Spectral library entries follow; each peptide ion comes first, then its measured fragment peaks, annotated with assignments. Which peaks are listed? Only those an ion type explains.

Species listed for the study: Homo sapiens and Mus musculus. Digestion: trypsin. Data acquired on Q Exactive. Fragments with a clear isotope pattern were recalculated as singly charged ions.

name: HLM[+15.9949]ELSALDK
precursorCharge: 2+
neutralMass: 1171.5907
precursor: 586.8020
msms:
  110.072: 100  # H immonium
  251.150: 68  # b2
  223.155: 64  # a2
  147.113: 56  # y1
  86.097: 54  # L/I immonium
  858.457: 49  # y8-CH4SO
  129.102: 47  # y1-H2O
  1172.600: 46  # p
  262.139: 42  # y2
  84.081: 35  # K-NH3 immonium
  130.086: 30  # y1-NH3
  971.538: 25  # y9-CH4SO
  922.452: 23  # y8
  300.156: 22  # int. ALD
  798.380: 19  # b7
  84.045: 18  # E-H2O immonium
  375.223: 15  # y3
  533.293: 13  # y5
  734.382: 12  # b7-CH4SO
  780.370: 11  # b7-H2O
Confidence: firm, 99%